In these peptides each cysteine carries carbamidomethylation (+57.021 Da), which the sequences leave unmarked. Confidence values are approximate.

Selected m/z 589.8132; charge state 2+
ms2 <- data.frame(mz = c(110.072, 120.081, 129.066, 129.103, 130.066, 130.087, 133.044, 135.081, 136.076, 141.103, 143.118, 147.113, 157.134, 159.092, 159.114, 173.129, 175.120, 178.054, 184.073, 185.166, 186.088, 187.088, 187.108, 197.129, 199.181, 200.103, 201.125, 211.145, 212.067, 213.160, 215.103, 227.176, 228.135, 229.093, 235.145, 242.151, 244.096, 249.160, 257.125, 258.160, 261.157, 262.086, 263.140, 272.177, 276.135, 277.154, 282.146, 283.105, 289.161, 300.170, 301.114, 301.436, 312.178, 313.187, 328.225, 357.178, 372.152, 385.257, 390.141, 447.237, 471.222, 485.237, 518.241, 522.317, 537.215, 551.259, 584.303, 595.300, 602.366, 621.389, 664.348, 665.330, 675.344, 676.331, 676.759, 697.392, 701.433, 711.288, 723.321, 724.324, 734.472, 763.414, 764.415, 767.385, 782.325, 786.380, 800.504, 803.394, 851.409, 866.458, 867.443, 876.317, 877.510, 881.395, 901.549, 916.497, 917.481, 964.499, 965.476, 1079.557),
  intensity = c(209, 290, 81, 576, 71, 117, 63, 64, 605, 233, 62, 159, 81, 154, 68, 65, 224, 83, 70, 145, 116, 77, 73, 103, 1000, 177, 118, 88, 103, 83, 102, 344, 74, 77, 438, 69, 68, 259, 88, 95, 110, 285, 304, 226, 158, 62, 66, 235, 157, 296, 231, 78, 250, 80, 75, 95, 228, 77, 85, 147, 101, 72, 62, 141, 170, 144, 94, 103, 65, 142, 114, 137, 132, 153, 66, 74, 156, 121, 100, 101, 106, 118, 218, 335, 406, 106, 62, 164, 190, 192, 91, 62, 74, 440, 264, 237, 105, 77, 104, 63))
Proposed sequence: VYIQDIWNK (0.99)
Modified residues: none | Precursor error: -1.1 ppm | Intensity explained: 20% | Neutral mass: 1177.612 Da | Residues whose order the peaks leave open: I3-Q4, D5-I6
Labelled peaks: y1-H2O+ 129.103, y1-NH3+ 130.087, Y immonium 136.076, y1+ 147.113, W immonium 159.092, a2+ 235.145, y2+ 261.157, b2+ 263.140, y3+ 447.237, y5+ 675.344, y6-NH3+ 786.380, y7+ 916.497, y8+ 1079.557
Probable second peptide in the scan: NNMDTQTDIIVHLPR (3+), giving y1+ 175.120, b2+ 229.093, y3+ 385.257, y4+ 522.317, y5+ 621.389, y6+ 734.472

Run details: Sample: Danio rerio. The sample: material: gastrointestinal tract. Proteolysis: trypsin. Which instrument and fragmentation? Q Exactive HF and HCD.